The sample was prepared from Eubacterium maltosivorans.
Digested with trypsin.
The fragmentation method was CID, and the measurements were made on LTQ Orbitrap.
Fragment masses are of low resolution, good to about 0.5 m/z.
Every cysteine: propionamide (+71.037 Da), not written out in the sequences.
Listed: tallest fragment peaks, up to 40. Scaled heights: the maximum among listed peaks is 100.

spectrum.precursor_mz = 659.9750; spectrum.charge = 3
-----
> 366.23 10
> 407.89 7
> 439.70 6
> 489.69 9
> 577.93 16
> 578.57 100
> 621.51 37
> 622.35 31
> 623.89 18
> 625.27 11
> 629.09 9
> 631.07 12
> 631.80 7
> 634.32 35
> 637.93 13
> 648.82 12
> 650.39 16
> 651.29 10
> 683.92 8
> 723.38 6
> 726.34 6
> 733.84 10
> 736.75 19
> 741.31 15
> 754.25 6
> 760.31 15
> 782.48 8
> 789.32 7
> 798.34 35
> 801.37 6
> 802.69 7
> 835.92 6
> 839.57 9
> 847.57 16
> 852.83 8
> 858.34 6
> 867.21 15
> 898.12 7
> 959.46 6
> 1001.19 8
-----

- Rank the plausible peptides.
  * DMHDLVAAFMSGDVDKAR - 0.99

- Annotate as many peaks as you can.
  b3-H2O 366.23; y9²⁺ or y4 489.69; b16³⁺ 578.57; y12²⁺ 634.32; y13²⁺ 683.92; y7 760.31; b7 782.48; y15²⁺ 798.34; y8 847.57; b16²⁺ 867.21